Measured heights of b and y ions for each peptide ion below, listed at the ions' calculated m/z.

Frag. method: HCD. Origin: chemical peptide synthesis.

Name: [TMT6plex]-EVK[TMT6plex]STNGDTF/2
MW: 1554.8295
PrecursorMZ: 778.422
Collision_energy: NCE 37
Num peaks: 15
166.086 20 y1
267.134 20 y2
359.213 150 b1
458.281 80 b2
502.313 50 b5^2
559.335 120 b6^2
587.845 80 b7^2
645.359 999 b8^2
695.883 110 b9^2
815.539 30 b3
902.571 10 b4
1098.563 50 y8
1117.662 20 b6
1197.631 50 y9
1289.710 20 b8

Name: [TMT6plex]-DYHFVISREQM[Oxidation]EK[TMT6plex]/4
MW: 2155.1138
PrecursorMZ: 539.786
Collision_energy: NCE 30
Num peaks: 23
323.163 999 b3^2
345.197 373 b1
376.276 111 y1
396.698 605 b4^2
446.232 222 b5^2
459.577 10 b9^3
502.774 71 b6^2
504.608 10 y10^3
505.318 50 y2
508.260 394 b2
533.282 30 y6^2
546.290 10 b7^2
550.294 61 y11^3
551.275 20 b11^3
576.798 262 y7^2
604.649 101 y12^3
624.340 30 b8^2
633.340 838 y8^2
645.319 464 b3
652.354 10 y3
682.874 646 y9^2
756.408 313 y10^2
792.388 10 b4

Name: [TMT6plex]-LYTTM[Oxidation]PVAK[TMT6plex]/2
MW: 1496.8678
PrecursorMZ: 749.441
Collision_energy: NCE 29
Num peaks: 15
343.254 649 b1
376.276 350 y1
447.313 240 y2
506.318 410 b2
546.381 20 y3
607.365 340 b3
643.434 999 y4
708.413 549 b4
790.469 140 y5
855.448 440 b5
891.517 130 y6
992.565 210 y7
1051.570 120 b7
1122.607 130 b8
1155.628 320 y8

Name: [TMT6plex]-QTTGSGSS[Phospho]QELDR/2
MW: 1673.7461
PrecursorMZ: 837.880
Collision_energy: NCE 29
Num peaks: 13
175.119 999 y1
290.146 120 y2
358.229 500 b1
403.230 280 y3
459.276 110 b2
532.273 130 y4
617.346 170 b4
660.331 470 y5
704.378 170 b5
761.399 240 b6
1317.532 130 y12
1385.615 160 b11
1500.642 130 b12

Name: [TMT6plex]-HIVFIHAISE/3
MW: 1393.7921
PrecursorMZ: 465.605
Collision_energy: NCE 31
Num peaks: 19
148.060 370 y1
184.118 40 b1^2
235.092 470 y2
240.660 70 b2^2
290.194 100 b3^2
348.177 40 y3
363.729 150 b4^2
367.229 719 b1
420.271 100 b5^2
480.313 480 b2
488.800 999 b6^2
524.319 889 b7^2
556.273 60 y5
579.382 150 b3
580.861 60 b8^2
624.377 70 b9^2
726.450 210 b4
816.425 90 y7
839.534 400 b5

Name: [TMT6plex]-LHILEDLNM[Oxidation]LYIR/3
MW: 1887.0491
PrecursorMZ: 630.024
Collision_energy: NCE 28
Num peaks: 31
175.119 130 y1
240.660 160 b2^2
288.203 90 y2
297.202 390 b3^2
343.254 110 b1
353.744 240 b4^2
356.197 10 y5^2
413.218 40 y6^2
418.266 250 b5^2
451.266 200 y3
469.760 20 y7^2
475.779 999 b6^2
480.313 969 b2
532.321 100 b7^2
564.350 200 y4
589.343 180 b8^2
593.397 470 b3
662.860 170 b9^2
706.481 100 b4
711.386 150 y5
719.402 30 b10^2
825.429 330 y6
835.524 60 b5
857.476 10 b12^2
938.513 110 y7
950.551 180 b6
1053.540 190 y8
1063.635 40 b7
1177.678 20 b8
1182.582 230 y9
1295.666 80 y10

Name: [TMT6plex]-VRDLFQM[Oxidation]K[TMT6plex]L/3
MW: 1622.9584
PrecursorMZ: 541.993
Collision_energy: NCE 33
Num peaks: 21
132.102 70 y1
243.174 90 b2^2
245.184 40 y2^2
300.687 999 b3^2
318.701 30 y3^2
329.239 40 b1
357.229 140 b4^2
382.731 80 y4^2
430.763 230 b5^2
456.265 30 y5^2
489.360 470 y2
494.793 519 b6^2
568.310 110 b7^2
600.367 110 b3
636.395 260 y3
648.371 40 y8^2
713.451 30 b4
764.454 80 y4
860.519 60 b5
988.578 30 b6
1024.606 90 y6

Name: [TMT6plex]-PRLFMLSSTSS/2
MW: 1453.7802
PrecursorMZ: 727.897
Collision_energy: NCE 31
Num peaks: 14
193.082 529 y2
294.130 150 y3
437.762 240 b5^2
494.304 250 b6^2
537.820 470 b7^2
581.336 569 b8^2
631.860 999 b9^2
675.376 639 b10^2
743.477 120 b4
874.517 230 b5
987.601 280 b6
1074.633 260 b7
1161.665 150 b8
1262.713 120 b9

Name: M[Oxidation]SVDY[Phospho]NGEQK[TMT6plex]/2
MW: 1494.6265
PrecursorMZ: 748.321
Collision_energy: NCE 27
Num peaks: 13
235.075 689 b2
334.143 909 b3
376.276 879 y1
449.170 270 b4
504.334 639 y2
631.287 519 y8^2
633.377 240 y3
690.398 859 y4
692.200 250 b5
804.441 669 y5
1047.471 400 y6
1162.498 999 y7
1261.566 140 y8